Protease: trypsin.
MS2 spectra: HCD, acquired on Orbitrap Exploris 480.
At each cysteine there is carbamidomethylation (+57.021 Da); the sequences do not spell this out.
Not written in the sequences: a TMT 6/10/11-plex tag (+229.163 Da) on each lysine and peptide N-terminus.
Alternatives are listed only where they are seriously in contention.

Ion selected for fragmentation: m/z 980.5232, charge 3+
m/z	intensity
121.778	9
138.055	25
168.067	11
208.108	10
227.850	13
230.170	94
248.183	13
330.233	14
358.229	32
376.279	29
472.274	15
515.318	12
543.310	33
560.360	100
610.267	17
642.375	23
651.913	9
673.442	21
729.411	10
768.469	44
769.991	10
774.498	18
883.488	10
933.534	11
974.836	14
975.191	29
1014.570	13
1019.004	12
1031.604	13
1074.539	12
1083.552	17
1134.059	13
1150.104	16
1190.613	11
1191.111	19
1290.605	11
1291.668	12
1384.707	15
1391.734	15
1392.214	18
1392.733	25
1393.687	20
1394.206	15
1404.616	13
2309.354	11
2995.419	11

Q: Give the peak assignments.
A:
  376.279 y(1)+ +K
  560.360 y(3)+ +PS
  673.442 y(4)+ +L
  774.498 y(5)+ +T
  1031.604 y(7)+ +QE
  768.469 y(9)++ +FK
  933.534 y(12)++ +TND
  1291.668 y(19)++
  358.229 b(1)+ +Q
  472.274 b(2)+ +N
  543.310 b(3)+ +A
  642.375 b(4)+ +V
  729.411 b(5)+ +S
  1074.539 b(8)+ +SEE
  1019.004 b(14)++
  1083.552 b(15)++ +E
  1134.059 b(16)++ +T
  1190.613 b(17)++ +L
  1014.570 y(7)-NH3+
  330.233 a(1)+
  515.318 a(3)+
  974.836 precursor-NH3+++
  230.170 intact tag
  1191.111 b(17)++ isotope

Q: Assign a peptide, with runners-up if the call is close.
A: QNAVSSEETNDFKQETLPSK (99%)

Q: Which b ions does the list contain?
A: b1, b2, b3, b4, b5, b8, b14, b15, b16 and b17.